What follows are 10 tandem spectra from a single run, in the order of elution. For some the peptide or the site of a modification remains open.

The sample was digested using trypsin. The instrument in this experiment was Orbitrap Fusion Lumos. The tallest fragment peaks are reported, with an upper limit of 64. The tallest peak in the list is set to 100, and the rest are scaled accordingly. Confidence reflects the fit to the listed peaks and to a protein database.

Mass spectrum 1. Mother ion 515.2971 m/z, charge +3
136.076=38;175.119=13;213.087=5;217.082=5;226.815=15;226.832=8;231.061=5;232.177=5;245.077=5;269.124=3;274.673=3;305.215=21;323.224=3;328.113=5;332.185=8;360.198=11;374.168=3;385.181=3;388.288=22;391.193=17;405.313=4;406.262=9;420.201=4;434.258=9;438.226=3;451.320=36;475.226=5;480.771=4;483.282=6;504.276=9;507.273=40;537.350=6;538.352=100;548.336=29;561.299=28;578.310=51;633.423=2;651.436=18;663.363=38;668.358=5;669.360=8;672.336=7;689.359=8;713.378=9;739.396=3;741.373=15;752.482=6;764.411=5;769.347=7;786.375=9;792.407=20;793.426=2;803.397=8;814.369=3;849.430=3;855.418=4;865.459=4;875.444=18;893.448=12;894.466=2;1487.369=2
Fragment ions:
y1 +K(tmtpro): 451.320
y2 +S: 538.352
y3 +L: 651.436
y4 +T: 752.482
b2 +K(tmtpro)D: 548.336
b2²⁺: 274.673
b3 +D: 663.363
b3²⁺: 332.185
b4 +E: 792.407
b5 +T: 893.448
y3-H2O: 633.423
b5-H2O: 875.444
b5-H2O²⁺: 438.226
a1: 405.313
a4: 764.411
a5: 865.459
intact tag: 305.215
What it could be:
1. K(tmtpro)DDETLSK(tmtpro)	fair, 80%

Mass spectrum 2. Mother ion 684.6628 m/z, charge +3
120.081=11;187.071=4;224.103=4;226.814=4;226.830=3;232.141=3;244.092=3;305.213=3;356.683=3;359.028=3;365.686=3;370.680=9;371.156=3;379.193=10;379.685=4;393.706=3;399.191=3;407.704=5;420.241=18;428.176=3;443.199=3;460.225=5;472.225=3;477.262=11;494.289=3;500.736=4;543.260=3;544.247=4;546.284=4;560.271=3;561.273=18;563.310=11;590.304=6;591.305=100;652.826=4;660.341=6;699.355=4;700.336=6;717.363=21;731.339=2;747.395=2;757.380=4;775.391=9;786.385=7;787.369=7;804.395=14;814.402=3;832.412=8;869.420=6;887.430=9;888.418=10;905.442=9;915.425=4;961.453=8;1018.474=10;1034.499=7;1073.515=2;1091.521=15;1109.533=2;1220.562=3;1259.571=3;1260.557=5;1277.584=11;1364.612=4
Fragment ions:
y2 +GR: 232.141
y4 +NN: 460.225
y5 +T: 561.273
y6 +V: 660.341
y7 +G: 717.363
y8 +S: 804.395
y9 +T: 905.442
y11 +GF: 1109.533
b5: 757.380
b6 +G: 814.402
y4-NH3: 443.199
y5-H2O: 543.260
y5-NH3: 544.247
y7-H2O: 699.355
y7-NH3: 700.336
y8-H2O: 786.385
y8-NH3: 787.369
y9-H2O: 887.430
y9-NH3: 888.418
y10-H2O: 1034.499
y11-H2O: 1091.521
y12-H2O: 1220.562
y13-H2O: 1277.584
y14-H2O: 1364.612
y15-H2O²⁺: 731.339
int. GEG: 244.092
int. PSGE: 371.156
int. PSGEG: 428.176
F immonium: 120.081
intact tag: 305.213
What it could be:
1. (tmtpro)-N(-nh3)GNPSGEGFTSGVTNNGR	speculative, 35%
2. (tmtpro)-NGN(-nh3)PSGEGFTSGVTNNGR	speculative, 35%
The peaks do not settle the modification site.

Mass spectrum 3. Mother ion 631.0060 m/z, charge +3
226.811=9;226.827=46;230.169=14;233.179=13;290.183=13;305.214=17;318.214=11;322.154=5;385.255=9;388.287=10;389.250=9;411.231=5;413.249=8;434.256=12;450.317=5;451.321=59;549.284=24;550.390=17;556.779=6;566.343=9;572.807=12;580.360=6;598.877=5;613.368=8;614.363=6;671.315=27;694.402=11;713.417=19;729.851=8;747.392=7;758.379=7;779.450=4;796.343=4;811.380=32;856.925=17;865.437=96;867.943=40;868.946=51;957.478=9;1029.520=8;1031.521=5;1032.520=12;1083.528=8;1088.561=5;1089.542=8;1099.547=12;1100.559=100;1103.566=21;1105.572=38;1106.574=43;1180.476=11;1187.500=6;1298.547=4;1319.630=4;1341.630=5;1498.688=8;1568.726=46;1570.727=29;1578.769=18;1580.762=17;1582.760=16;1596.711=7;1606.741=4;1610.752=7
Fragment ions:
y1 +K(tmtpro): 451.321
y2 +V: 550.390
y4 +ND: 779.450
y6 +TE(na): 1031.521
y7²⁺ +I: 572.807
y10²⁺ +NQE: 758.379
b4: 747.392
b9: 1341.630
intact tag: 305.214
What it could be:
1. (tmtpro)-ANQEITENDVK(tmtpro) with a sodium ion in place of a proton (+21.982 Da) (unlocalised)	tentative, 40%

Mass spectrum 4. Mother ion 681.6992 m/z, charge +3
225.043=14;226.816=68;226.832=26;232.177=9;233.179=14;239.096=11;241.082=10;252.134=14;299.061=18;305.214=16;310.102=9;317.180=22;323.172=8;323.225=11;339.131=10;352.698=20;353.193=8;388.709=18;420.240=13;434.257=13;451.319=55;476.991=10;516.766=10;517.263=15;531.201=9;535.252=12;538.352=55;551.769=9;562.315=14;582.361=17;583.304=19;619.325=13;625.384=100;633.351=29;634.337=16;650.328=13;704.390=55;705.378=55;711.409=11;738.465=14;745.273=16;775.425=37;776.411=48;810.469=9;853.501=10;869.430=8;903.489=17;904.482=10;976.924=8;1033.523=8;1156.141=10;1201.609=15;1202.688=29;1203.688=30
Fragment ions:
y1 +K(tmtpro): 451.319
y2 +S: 538.352
y3 +S: 625.384
y4 +L: 738.465
y5 +N(deam): 853.501
b1 +(tmtpro)-E: 434.257
b2 +Q: 562.315
b3 +A: 633.351
b4 +A: 704.390
b5 +A: 775.425
b6 +Q: 903.489
intact tag: 305.214
What it could be:
1. (tmtpro)-EQAAAQESAN(deam)LSSK(tmtpro)	good, 90%
2. (tmtpro)-EQAAAQ(deam)ESANLSSK(tmtpro)	speculative, 5%
The peaks do not settle the modification site.

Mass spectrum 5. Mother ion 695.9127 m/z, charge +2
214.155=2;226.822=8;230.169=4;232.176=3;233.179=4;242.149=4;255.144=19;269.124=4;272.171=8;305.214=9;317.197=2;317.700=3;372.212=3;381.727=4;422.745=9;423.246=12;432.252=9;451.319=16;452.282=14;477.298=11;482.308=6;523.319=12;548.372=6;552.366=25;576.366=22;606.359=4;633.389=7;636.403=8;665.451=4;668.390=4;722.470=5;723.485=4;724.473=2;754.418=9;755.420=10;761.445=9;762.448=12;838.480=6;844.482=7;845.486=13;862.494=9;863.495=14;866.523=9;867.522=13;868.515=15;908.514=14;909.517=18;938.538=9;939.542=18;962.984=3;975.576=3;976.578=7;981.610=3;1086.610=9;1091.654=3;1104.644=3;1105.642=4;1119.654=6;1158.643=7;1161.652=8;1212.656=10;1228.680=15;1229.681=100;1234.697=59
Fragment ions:
y2 +PR: 272.171
y4 +PI: 482.308
y8: 754.418
y10 +AI: 938.538
b1 +(tmtpro)-F: 452.282
b2 +A: 523.319
b3 +I: 636.403
b7: 908.514
y2-NH3: 255.144
b5-H2O: 762.448
intact tag: 305.214
y8 iso1: 755.420
b7 iso1: 909.517
y10 iso1: 939.542
What it could be:
1. (tmtpro)-FAISGGAPIPR isolated at M+1	firm, 99%

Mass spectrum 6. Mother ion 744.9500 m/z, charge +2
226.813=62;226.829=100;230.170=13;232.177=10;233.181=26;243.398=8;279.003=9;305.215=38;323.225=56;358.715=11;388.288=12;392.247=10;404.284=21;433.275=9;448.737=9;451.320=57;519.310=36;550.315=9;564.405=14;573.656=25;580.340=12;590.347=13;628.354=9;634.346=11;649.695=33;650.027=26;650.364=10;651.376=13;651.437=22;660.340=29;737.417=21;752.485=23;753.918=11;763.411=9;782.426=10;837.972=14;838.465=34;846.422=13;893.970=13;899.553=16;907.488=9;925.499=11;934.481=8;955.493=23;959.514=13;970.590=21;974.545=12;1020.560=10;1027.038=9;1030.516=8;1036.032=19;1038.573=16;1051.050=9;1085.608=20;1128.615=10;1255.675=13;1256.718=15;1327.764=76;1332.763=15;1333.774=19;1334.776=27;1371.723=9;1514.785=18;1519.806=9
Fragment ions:
y1 +K(tmtpro): 451.320
y2 +I: 564.405
y3 +S: 651.437
y4 +T: 752.485
y5 +F: 899.553
y6 +A: 970.590
y7 +D: 1085.608
b1 +(tmtpro)-V: 404.284
b2 +D: 519.310
b3 +A: 590.347
b4 +F: 737.417
b5 +T: 838.465
b6 +S: 925.499
b7 +I: 1038.573
b6-H2O: 907.488
intact tag: 305.215
What it could be:
1. (tmtpro)-VDAFTSIK(tmtpro)	firm, 99%

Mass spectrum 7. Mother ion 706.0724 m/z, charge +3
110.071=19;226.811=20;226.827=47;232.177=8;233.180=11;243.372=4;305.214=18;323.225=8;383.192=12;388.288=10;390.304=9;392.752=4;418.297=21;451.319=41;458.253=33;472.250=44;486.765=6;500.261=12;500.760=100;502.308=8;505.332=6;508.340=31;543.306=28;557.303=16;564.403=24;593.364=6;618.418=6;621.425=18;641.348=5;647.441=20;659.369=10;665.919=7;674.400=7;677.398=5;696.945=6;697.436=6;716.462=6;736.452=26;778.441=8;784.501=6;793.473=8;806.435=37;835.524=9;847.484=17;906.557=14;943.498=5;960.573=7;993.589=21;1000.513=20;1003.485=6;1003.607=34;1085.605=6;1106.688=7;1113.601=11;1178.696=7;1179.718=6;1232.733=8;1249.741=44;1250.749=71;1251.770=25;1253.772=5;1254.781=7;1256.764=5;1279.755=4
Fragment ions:
y1 +K(tmtpro): 451.319
y2 +G: 508.340
y3 +L: 621.425
y4 +D: 736.452
y5 +V: 835.524
y6 +A: 906.557
y7 +P: 1003.607
y7²⁺: 502.308
b4: 659.369
b5 +F: 806.435
b6 +H: 943.498
b6²⁺: 472.250
b7 +G: 1000.513
b7²⁺: 500.760
b8 +I: 1113.601
b8²⁺: 557.303
b10²⁺ +PA: 641.348
a5: 778.441
a8: 1085.605
int. PAVD: 383.192
H immonium: 110.071
intact tag: 305.214
What it could be:
1. (tmtpro)-Q(-nh3)ATAFHGIPAVDLGK(tmtpro)	fair, 70%

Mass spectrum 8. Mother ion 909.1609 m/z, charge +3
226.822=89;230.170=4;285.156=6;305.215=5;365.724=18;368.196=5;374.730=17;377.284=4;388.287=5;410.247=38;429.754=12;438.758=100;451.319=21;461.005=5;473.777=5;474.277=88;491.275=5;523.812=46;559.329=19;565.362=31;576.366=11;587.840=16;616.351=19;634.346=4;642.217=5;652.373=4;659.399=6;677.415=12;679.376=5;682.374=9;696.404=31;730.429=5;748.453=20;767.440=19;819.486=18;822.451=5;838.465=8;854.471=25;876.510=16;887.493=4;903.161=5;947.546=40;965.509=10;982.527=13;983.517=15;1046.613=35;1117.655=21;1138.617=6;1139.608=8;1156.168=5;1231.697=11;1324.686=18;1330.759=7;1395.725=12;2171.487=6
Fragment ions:
y1 +K(tmtpro): 451.319
y2 +N: 565.362
y3 +M: 696.404
y4 +A: 767.440
y5 +S: 854.471
y6 +Q(deam): 983.517
y8 +GV: 1139.608
y10 +GQ: 1324.686
y11 +A: 1395.725
b3 +(tmtpro)-SLA: 576.366
b4 +T: 677.415
b5 +A: 748.453
b6 +A: 819.486
b7 +G: 876.510
b8 +A: 947.546
b9 +V: 1046.613
b10 +A: 1117.655
b12 +GG: 1231.697
b13 +V: 1330.759
y3-NH3: 679.376
y6-H2O: 965.509
b4-H2O: 659.399
precursor-H2O³⁺: 903.161
int. QGV: 285.156
intact tag: 305.215
What it could be:
1. (tmtpro)-SLATAAGAVAGGVAGQGVQ(deam)SAMNK(tmtpro)	fair, 80%
2. (tmtpro)-SLATAAGAVAGGVAGQ(deam)GVQSAMNK(tmtpro)	speculative, 15%
The peaks do not settle the modification site.

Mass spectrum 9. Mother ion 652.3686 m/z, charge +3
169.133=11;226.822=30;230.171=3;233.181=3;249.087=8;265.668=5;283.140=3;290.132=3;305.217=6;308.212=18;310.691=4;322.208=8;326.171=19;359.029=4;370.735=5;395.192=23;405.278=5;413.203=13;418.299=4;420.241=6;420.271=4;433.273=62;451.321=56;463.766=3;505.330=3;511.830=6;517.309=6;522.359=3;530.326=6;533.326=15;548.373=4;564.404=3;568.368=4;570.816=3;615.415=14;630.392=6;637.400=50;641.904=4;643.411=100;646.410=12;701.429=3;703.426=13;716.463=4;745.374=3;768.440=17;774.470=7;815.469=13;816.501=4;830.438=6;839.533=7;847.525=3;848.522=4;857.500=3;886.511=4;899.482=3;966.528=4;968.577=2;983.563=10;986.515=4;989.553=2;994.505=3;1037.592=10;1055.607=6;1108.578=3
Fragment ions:
y1 +K(tmtpro): 451.321
y2 +W: 637.400
y3 +M: 768.440
y4 +M: 899.482
y5 +S: 986.515
b1 +(tmtpro)-Q: 433.273
b2 +P: 530.326
b3 +I: 643.411
b5 +PV: 839.533
b6 +E: 968.577
b7 +S: 1055.607
y2-NH3²⁺: 310.691
b7-H2O: 1037.592
a1: 405.278
a3: 615.415
int. PVE: 326.171
int. PVES: 413.203
intact tag: 305.217
What it could be:
1. (tmtpro)-QPIPVESMMWK(tmtpro) isolated at M+1	good, 90%

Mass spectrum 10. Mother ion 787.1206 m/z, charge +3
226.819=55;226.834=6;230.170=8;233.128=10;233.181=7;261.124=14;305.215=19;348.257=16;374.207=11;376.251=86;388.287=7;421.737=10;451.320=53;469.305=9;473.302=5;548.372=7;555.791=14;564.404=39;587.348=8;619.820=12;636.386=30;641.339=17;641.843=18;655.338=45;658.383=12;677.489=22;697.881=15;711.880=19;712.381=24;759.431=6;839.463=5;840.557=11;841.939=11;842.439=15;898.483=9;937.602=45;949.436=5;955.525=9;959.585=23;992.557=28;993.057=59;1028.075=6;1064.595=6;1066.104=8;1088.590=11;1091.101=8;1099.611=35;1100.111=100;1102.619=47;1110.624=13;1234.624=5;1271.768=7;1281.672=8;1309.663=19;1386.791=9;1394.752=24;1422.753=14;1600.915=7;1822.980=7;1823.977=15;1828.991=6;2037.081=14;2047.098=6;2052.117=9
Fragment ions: none made
What it could be: not identified